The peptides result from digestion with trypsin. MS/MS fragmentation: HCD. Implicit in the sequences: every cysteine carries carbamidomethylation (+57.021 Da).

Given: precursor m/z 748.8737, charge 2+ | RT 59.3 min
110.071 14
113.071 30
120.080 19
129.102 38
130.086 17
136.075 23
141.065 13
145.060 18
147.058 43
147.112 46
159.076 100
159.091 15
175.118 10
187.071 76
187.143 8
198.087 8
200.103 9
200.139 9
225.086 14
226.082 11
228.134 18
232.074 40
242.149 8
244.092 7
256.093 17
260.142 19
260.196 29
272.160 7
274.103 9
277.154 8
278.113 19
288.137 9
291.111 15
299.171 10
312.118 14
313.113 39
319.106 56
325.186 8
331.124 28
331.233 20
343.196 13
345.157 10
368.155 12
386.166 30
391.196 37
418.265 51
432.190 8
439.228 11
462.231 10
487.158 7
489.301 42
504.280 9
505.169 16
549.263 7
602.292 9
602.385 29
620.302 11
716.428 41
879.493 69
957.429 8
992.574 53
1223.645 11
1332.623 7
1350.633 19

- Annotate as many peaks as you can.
  147.112 (y1 +K), 260.196 (y2 +I), 331.233 (y3 +A), 418.265 (y4 +S), 489.301 (y5 +A), 602.385 (y6 +L), 716.428 (y7 +N), 879.493 (y8 +Y), 992.574 (y9 +L), 505.169 (b5), 1350.633 (b13), 129.102 (y1-H2O), 130.086 (y1-NH3), 487.158 (b5-H2O), 1332.623 (b13-H2O), 272.160 (internal-LAS), 299.171 (internal-NLA), 343.196 (internal-LASA), 391.196 (internal-LYN), 462.231 (internal-YNLA), 504.280 (internal-LYNL), 136.075 (imm Y)

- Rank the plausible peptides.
  - (+43.01)-DASGMLYNLASAIK (confidence 0.99)

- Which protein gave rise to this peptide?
  Serine/threonine-protein kinase DCLK1 (DCLK1, O15075), residues 487 to 500.

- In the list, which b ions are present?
  b5 and b13.

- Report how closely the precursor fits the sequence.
  A theoretical m/z of 748.8743 puts the error at -0.8 ppm.